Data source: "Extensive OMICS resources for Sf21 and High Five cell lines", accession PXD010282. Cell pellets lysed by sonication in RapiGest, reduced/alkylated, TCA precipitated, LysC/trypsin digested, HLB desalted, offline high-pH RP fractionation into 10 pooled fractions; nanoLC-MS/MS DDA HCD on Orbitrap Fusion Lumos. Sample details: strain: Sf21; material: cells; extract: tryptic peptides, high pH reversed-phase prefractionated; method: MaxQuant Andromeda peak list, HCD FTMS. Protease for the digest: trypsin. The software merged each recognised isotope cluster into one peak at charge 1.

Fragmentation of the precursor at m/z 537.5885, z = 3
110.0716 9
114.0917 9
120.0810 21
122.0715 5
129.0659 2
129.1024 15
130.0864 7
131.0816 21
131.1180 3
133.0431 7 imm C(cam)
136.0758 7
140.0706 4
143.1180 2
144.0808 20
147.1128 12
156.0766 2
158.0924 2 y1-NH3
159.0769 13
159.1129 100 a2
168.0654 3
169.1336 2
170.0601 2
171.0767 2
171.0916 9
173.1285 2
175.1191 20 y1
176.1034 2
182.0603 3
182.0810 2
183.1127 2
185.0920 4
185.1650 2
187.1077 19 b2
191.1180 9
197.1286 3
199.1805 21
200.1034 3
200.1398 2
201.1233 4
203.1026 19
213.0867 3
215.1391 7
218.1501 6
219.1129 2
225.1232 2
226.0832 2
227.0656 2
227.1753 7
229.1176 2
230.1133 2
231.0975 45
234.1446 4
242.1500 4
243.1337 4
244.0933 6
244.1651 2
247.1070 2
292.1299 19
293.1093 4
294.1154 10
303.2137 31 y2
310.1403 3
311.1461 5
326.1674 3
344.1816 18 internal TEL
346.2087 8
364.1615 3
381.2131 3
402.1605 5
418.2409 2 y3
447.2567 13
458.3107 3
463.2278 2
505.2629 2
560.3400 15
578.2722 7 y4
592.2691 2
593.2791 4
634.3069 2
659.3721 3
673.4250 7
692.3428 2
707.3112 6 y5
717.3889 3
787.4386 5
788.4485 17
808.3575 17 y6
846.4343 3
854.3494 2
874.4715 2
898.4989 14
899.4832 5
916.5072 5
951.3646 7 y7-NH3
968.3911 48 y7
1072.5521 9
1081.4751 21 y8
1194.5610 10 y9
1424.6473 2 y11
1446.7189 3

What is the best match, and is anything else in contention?
SVTELIC(+57.02)TEC(+57.02)DKR
Probability: 0.99